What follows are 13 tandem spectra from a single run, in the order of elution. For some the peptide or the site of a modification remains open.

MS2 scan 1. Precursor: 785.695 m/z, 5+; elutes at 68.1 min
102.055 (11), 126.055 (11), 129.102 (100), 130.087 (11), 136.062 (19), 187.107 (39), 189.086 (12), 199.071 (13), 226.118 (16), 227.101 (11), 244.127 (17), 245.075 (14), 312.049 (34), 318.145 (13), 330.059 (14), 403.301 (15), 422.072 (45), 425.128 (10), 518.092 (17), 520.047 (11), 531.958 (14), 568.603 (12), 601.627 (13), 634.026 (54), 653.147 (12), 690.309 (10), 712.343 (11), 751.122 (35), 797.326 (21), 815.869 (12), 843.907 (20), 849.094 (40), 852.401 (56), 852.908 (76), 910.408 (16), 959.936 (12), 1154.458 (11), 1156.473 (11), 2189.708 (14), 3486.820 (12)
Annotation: 102.055 = imm(E) | 129.102 = y1-H2O | 130.087 = y1-NH3 | 226.118 = b2-H2O | 227.101 = b2-NH3 | 244.127 = b2 | 797.326 = y7 | 910.408 = b8-NH3 | 1156.473 = y10
Sequence: KDAAC(+57.02)QRPHEDC(+57.02)ENS(+79.97)AGEEEDEEEETM(+15.99)DSETAK at M+2
P(correct): 40%
Not ruled out: KDAAC(+57.02)QRPHEDC(+57.02)EN(+0.98)S(+79.97)AGEEEDEEEETM(+15.99)DSETAK at M+1 - 15%
The extra dalton could be deamidation or an isotope peak.

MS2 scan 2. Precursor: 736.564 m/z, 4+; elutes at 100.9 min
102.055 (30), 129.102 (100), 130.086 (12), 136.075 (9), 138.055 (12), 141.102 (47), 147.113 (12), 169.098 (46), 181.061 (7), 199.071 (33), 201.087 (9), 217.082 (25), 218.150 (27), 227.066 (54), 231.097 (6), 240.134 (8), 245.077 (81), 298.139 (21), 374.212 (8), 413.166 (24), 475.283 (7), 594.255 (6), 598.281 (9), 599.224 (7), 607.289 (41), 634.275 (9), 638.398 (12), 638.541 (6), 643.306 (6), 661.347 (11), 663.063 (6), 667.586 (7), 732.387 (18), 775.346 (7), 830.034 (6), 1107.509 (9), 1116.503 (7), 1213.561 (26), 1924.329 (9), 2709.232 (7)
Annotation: 102.055 = a1 | 129.102 = y1-H2O | 130.086 = y1-NH3 | 141.102 = PA-CO internal | 147.113 = y1 | 169.098 = PA internal | 201.087 = AE internal | 217.082 = a2 | 218.150 = y2 | 227.066 = b2-H2O | 231.097 = ET internal | 245.077 = b2 | 298.139 = PAE internal | 475.283 = y4 | 607.289 = y12-H3PO4²⁺ | 643.306 = b12²⁺ | 661.347 = y6 | 732.387 = y7 | 1116.503 = y11-H3PO4 | 1213.561 = y12-H3PO4
Sequence: EDLPAENGETKTEESPAS(+79.97)DEAGEKEAK at M+2
P(correct): 70%
Not ruled out: EDLPAEN(+0.98)GETKTEES(+79.97)PASDEAGEKEAK at M+1 - 15%

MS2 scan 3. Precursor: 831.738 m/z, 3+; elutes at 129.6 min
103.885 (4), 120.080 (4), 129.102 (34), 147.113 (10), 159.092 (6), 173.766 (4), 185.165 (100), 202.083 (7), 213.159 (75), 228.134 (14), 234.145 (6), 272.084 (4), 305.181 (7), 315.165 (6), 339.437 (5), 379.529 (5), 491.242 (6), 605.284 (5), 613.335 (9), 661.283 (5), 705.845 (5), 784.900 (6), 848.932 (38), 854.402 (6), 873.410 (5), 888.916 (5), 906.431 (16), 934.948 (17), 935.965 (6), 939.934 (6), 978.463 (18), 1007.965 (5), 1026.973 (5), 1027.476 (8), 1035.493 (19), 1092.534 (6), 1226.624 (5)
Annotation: 129.102 = y1-H2O | 147.113 = y1 | 185.165 = a2 | 213.159 = b2 | 228.134 = IN internal | 234.145 = y2 | 305.181 = y3 | 491.242 = y5 | 605.284 = y6 | 613.335 = y12-H2O²⁺ | 784.900 = y15-H2O²⁺ | 848.932 = y17-H2O²⁺ | 1035.493 = y21-H3PO4²⁺
Sequence: LVINS(+79.97)GN(+0.98)GAVEDRKPSGLNGEASK
P(correct): 55%
Not ruled out: LVINS(+79.97)GNGAVEDRKPSGLN(+0.98)GEASK - 15%; LVIN(+0.98)S(+79.97)GNGAVEDRKPSGLNGEASK - 10%; LVINSGNGAVEDRKPS(+79.97)GLNGEASK at M+1 - 5%

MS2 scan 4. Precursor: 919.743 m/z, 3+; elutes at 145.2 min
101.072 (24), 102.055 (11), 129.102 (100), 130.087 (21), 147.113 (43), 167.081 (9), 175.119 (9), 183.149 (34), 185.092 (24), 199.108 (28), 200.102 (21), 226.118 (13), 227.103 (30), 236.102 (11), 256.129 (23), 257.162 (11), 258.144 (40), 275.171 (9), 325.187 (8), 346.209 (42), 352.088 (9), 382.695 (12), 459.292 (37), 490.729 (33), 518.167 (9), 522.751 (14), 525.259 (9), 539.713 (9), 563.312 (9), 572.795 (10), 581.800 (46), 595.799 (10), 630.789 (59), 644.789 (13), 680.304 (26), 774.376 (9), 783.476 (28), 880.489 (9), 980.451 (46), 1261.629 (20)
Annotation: 101.072 = imm(Q) | 129.102 = y1-H2O | 130.087 = y1-NH3 | 147.113 = y1 | 167.081 = SP-H2O internal | 185.092 = SP internal | 200.102 = AQ internal | 226.118 = PQ internal | 257.162 = y2-H2O | 258.144 = y2-NH3 | 275.171 = y2 | 325.187 = PQV internal | 346.209 = y3 | 352.088 = PS(+79.97)S internal | 459.292 = y4 | 490.729 = b9-H3PO4²⁺ | 595.799 = b11-H3PO4²⁺ | 644.789 = b11²⁺ | 680.304 = b12²⁺ | 774.376 = b7 | 783.476 = y7 | 980.451 = b9-H3PO4 | 1261.629 = b12-H3PO4
Sequence: TDSQSVRHS(+79.97)PIAPS(+79.97)SPS(+79.97)PQVLAQK
P(correct): 25%
Not ruled out: TDSQSVRHS(+79.97)PIAPSS(+79.97)PS(+79.97)PQVLAQK - 25%; TDSQSVRHS(+79.97)PIAPS(+79.97)S(+79.97)PSPQVLAQK - 20%
Localization is not certain.

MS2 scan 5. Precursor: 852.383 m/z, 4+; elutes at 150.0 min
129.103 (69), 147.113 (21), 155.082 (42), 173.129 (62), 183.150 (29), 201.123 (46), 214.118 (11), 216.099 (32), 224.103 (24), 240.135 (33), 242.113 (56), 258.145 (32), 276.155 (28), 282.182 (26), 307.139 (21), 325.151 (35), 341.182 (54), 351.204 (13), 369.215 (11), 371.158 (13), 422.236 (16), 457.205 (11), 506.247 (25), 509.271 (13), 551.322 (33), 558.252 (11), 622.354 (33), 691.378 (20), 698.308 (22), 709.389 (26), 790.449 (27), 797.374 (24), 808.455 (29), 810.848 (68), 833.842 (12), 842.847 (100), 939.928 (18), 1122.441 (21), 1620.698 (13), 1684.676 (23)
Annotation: 129.103 = y1-H2O | 147.113 = y1 | 155.082 = PG internal | 173.129 = a2 | 201.123 = b2 | 216.099 = TN internal | 224.103 = PGS-H2O internal | 240.135 = b3-H2O | 242.113 = PGS internal | 258.145 = b3 | 276.155 = y2 | 282.182 = PIA internal | 341.182 = b4-H3PO4 | 369.215 = PIAS internal | 371.158 = PGSE internal | 457.205 = PGSTN internal | 506.247 = y4 | 551.322 = b6-H3PO4 | 558.252 = PGSTNT internal | 622.354 = b7-H3PO4 | 709.389 = b8-H3PO4 | 808.455 = b9-H3PO4 | 810.848 = y15-CH4SO²⁺ | 833.842 = y15-H2O²⁺ | 842.847 = y15²⁺ | 1122.441 = y10-CH4SO | 1620.698 = b32-H2O²⁺ | 1684.676 = y15
Sequence: TVGT(+79.97)PIASVPGSTNTGTVPGSEKDSDSM(+15.99)ETEEK at M+2
P(correct): 45%
Not ruled out: T(+79.97)VGTPIASVPGSTNTGTVPGSEKDSDSM(+15.99)ETEEK at M+2 - 15%; TVGTPIASVPGS(+79.97)TNTGTVPGSEKDSDSM(+15.99)ETEEK at M+2 - 5%; TVGTPIAS(+79.97)VPGSTNTGTVPGSEKDSDSM(+15.99)ETEEK at M+2 - 5%
Localization is not certain.

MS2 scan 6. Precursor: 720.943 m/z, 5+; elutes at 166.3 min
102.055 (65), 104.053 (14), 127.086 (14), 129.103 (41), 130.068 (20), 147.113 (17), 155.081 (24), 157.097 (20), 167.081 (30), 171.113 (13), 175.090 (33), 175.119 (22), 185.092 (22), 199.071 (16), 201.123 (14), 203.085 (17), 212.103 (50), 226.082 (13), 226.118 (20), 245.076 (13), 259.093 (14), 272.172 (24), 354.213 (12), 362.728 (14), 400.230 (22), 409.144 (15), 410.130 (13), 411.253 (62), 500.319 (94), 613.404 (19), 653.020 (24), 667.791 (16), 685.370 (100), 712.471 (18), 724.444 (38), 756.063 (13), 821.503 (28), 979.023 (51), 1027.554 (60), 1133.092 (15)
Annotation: 102.055 = imm(E) | 127.086 = GP-CO internal | 155.081 = GP internal | 175.119 = y1 | 212.103 = PN internal | 226.082 = b2-NH3 | 226.118 = PQ internal | 354.213 = y6-NH3²⁺ | 362.728 = y6²⁺ | 400.230 = y3 | 411.253 = y7²⁺ | 653.020 = y17³⁺ | 685.370 = y18³⁺ | 724.444 = y6 | 821.503 = y7 | 979.023 = y17²⁺ | 1027.554 = y18²⁺ | 1133.092 = y20²⁺
Sequence: QNSDPTSEGPGPS(+79.97)PNPPAWVRPDNEAPPKVPQR at M+2
P(correct): 30%
Not ruled out: QNSDPTS(+79.97)EGPGPSPNPPAWVRPDNEAPPKVPQR at M+2 - 10%; QNS(+79.97)DPTSEGPGPSPNPPAWVRPDNEAPPKVPQR at M+2 - 10%; QNSDPT(+79.97)SEGPGPSPNPPAWVRPDNEAPPKVPQR at M+2 - 5%
Localization is not certain.

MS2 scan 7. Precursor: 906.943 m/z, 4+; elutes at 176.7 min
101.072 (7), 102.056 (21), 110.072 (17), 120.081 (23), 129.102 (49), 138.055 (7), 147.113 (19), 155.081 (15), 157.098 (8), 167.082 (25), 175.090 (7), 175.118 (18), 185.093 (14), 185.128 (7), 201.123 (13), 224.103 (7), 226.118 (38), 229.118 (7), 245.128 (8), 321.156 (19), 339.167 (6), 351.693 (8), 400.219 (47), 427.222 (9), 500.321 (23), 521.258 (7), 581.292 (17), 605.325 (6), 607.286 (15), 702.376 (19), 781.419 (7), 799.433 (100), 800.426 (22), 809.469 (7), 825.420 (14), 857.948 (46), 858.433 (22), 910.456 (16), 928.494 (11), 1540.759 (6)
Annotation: 101.072 = a2 | 102.056 = imm(E) | 120.081 = imm(F) | 129.102 = y1-H2O | 147.113 = y1 | 226.118 = PAG internal | 339.167 = PGPS internal | 351.693 = y8²⁺ | 400.219 = y9²⁺ | 427.222 = PSLE internal | 581.292 = PSGELP internal | 605.325 = y7 | 607.286 = b7-H3PO4 | 702.376 = y8 | 781.419 = y9-H2O | 799.433 = y9 | 910.456 = y10-H2O
Sequence: AGSPS(+79.97)PQPSGELPRKDGADAVFPGPSLEPPAGSSGVK at M+1
P(correct): 35%
Not ruled out: AGS(+79.97)PSPQPSGELPRKDGADAVFPGPSLEPPAGSSGVK at M+1 - 20%
Localization is not certain.

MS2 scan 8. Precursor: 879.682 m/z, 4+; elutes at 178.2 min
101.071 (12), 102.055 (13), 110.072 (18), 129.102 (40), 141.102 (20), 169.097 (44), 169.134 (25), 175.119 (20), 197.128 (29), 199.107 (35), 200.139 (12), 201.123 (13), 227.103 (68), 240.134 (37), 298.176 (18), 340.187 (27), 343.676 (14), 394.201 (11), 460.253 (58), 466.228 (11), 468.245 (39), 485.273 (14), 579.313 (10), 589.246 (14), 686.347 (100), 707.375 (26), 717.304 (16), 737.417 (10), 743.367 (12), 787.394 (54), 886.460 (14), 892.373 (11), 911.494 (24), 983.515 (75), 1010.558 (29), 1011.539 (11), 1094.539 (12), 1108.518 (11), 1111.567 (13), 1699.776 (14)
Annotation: 101.071 = imm(Q) | 102.055 = imm(E) | 141.102 = PA-CO internal | 169.097 = PA internal | 169.134 = VP-CO internal | 175.119 = y1 | 197.128 = VP internal | 199.107 = TP internal | 201.123 = TV internal | 227.103 = PE internal | 240.134 = PAA internal | 298.176 = PVT internal | 340.187 = PEL internal | 343.676 = y6²⁺ | 394.201 = y7²⁺ | 460.253 = y4 | 466.228 = PAAPE internal | 468.245 = PELQ internal | 485.273 = b5-H3PO4 | 579.313 = PAAPEL internal | 589.246 = PSTSTD internal | 686.347 = y6 | 787.394 = y7 | 886.460 = y8 | 892.373 = b8-H2O | 983.515 = y9 | 1010.558 = b10-H3PO4 | 1094.539 = y10-NH3 | 1108.518 = b10 | 1111.567 = y10
Sequence: SSVKT(+79.97)PETVVPAAPELQPSTSTDQPVTPEPTSR at M+2
P(correct): 50%
Not ruled out: SS(+79.97)VKTPETVVPAAPELQPSTSTDQPVTPEPTSR at M+2 - 20%; S(+79.97)SVKTPETVVPAAPELQPSTSTDQPVTPEPTSR at M+2 - 15%
Localization is not certain.

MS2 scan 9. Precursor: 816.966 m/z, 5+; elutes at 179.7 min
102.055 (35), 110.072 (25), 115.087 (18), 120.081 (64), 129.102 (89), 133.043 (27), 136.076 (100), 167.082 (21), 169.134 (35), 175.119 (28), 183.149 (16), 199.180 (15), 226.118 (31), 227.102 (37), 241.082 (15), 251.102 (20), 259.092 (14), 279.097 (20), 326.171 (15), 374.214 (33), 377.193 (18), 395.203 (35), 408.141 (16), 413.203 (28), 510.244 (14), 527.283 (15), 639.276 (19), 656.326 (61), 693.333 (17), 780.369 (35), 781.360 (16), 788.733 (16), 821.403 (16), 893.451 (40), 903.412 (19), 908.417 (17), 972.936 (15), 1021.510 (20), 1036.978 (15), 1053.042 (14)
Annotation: 102.055 = imm(E) | 110.072 = imm(H) | 120.081 = imm(F) | 136.076 = imm(Y) | 175.119 = y1 | 226.118 = b2-H2O | 227.102 = b2-NH3 | 241.082 = EE-H2O internal | 251.102 = YD-CO internal | 259.092 = EE internal | 279.097 = YD internal | 326.171 = VEP internal | 374.214 = y3 | 377.193 = b7²⁺ | 408.141 = EYD internal | 413.203 = PSVE internal | 527.283 = b5 | 656.326 = b6 | 693.333 = y6 | 780.369 = y7 | 893.451 = y8 | 908.417 = y17-H3PO4²⁺ | 972.936 = y18-H3PO4²⁺ | 1021.510 = y9
Sequence: DKPSVEPVEEYDYEDLKESSNS(+79.97)VSNHQLSGFDQAR at M+2
P(correct): 35%
Not ruled out: DKPSVEPVEEYDYEDLKESSNSVS(+79.97)NHQLSGFDQAR at M+2 - 30%; DKPSVEPVEEYDYEDLKESS(+79.97)NSVSNHQLSGFDQAR at M+2 - 15%; DKPSVEPVEEYDYEDLKES(+79.97)SNSVSNHQLSGFDQAR at M+2 - 10%
Localization is not certain.

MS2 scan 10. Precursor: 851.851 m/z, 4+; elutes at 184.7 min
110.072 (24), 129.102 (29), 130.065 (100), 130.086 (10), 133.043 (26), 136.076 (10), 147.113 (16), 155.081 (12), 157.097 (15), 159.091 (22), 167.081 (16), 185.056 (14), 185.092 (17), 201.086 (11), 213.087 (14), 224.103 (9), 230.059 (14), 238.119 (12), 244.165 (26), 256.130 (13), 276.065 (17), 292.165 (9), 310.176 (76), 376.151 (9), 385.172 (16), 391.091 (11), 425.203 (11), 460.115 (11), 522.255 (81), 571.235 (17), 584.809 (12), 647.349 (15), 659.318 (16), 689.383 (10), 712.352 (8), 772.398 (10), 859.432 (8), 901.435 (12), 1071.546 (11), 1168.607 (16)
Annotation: 110.072 = imm(H) | 129.102 = y1-H2O | 130.086 = y1-NH3 | 133.043 = a1 | 136.076 = imm(Y) | 147.113 = y1 | 155.081 = PG internal | 157.097 = PS-CO internal | 159.091 = imm(W) | 167.081 = PS-H2O internal | 185.092 = PS internal | 201.086 = AE internal | 213.087 = PD internal | 238.119 = PSA-H2O internal | 256.130 = PSA internal | 276.065 = b2 | 292.165 = y2-H2O | 310.176 = y2 | 376.151 = PDY internal | 385.172 = PSAE internal | 391.091 = b3 | 425.203 = y3 | 460.115 = b4-H3PO4 | 522.255 = y4 | 571.235 = PSAEAD internal | 584.809 = y10²⁺ | 647.349 = PGLELH internal | 659.318 = y5 | 712.352 = y12-H3PO4²⁺ | 772.398 = y6 | 901.435 = y7 | 1071.546 = y9 | 1168.607 = y10
Sequence: C(+57.02)DDS(+79.97)PRTPSNTPSAEADWS(+79.97)PGLELHPDYK at M+2
P(correct): 50%
Not ruled out: C(+57.02)DDSPRT(+79.97)PSNTPSAEADWS(+79.97)PGLELHPDYK at M+2 - 10%; C(+57.02)DDSPRTPSNT(+79.97)PSAEADWS(+79.97)PGLELHPDYK at M+2 - 10%
Localization is not certain.

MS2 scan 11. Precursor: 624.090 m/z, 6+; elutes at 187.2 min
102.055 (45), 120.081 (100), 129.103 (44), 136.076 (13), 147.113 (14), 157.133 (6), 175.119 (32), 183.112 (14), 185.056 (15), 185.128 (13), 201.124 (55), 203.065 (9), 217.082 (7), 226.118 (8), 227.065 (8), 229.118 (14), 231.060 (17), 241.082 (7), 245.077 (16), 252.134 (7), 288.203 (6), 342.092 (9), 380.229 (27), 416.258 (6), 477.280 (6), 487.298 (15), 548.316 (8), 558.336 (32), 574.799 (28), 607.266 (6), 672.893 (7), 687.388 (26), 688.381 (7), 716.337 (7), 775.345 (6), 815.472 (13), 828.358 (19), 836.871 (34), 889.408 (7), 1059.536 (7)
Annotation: 102.055 = imm(E) | 120.081 = imm(F) | 175.119 = y1 | 201.124 = DI-CO internal | 203.065 = DD-CO internal | 217.082 = ED-CO internal | 227.065 = ED-H2O internal | 229.118 = DI internal | 231.060 = DD internal | 245.077 = ED internal | 288.203 = y2 | 380.229 = b4-H3PO4 | 416.258 = y3 | 477.280 = b5-H3PO4 | 487.298 = y4 | 548.316 = b6-H3PO4 | 558.336 = y5 | 687.388 = y6 | 716.337 = y12²⁺ | 775.345 = b7 | 815.472 = y7 | 836.871 = y15-H3PO4²⁺ | 1059.536 = y9
Sequence: KPAT(+79.97)PAEDDEDDDIDLFGS(+79.97)DNEEEDKEAAQLR at M+2
P(correct): 90%

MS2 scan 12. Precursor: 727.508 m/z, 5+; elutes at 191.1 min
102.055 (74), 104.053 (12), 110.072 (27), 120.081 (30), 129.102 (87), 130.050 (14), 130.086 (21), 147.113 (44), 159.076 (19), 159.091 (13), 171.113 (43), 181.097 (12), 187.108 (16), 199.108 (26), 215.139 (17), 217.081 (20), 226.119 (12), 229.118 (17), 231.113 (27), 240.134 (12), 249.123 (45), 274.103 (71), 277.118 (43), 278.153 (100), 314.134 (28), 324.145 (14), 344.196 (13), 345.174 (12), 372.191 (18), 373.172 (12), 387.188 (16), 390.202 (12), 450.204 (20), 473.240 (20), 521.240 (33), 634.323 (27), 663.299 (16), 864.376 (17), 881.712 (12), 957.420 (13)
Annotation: 102.055 = a1 | 104.053 = imm(M) | 110.072 = imm(H) | 120.081 = imm(F) | 129.102 = y1-H2O | 130.086 = y1-NH3 | 147.113 = y1 | 159.076 = TG internal | 159.091 = imm(W) | 171.113 = PT-CO internal | 181.097 = PT-H2O internal | 199.108 = PT internal | 215.139 = IT internal | 217.081 = TD internal | 229.118 = VE internal | 249.123 = a2 | 274.103 = TGD internal | 277.118 = b2 | 278.153 = y2 | 314.134 = PTD internal | 324.145 = WH internal | 372.191 = b3-H2O | 373.172 = TGDV internal | 387.188 = EEK internal | 390.202 = b3 | 450.204 = y4 | 473.240 = b4-H2O | 521.240 = y5 | 634.323 = y6 | 663.299 = b6 | 864.376 = y15-H3PO4²⁺ | 957.420 = y16-H3PO4²⁺
Sequence: EFITGDVEPTDAESEWHS(+79.97)ENEEEEKLAGDMK at M+2
P(correct): 85%

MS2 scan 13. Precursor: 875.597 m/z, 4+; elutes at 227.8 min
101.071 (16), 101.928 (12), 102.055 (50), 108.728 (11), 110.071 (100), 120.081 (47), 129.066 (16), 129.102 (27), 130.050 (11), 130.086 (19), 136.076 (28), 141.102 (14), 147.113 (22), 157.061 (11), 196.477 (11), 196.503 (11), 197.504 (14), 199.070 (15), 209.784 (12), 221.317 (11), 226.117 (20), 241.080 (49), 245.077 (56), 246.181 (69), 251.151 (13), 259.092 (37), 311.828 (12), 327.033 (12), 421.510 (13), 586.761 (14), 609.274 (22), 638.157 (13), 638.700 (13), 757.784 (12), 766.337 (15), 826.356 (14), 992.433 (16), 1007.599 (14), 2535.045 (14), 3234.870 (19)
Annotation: 101.071 = imm(Q) | 102.055 = a1 | 120.081 = imm(F) | 129.102 = y1-H2O | 130.086 = y1-NH3 | 147.113 = y1 | 226.117 = GAP internal | 241.080 = b2-H2O | 259.092 = b2
Sequence: EEEEEEEGS(+79.97)IM(+15.99)N(+0.98)GSTAEDEEQTRSGAPWFK at M+1
P(correct): 50%

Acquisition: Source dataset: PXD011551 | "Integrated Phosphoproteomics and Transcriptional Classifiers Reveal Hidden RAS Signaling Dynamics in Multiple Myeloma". Sample: Homo sapiens. The sample: health: multiple myeloma; strain: MM.1S; extract: phosphopeptide enrichment (Fe3+-IMAC). The protein sample was treated with trypsin for digestion. Instrument: Q Exactive Plus (fragmentation by HCD).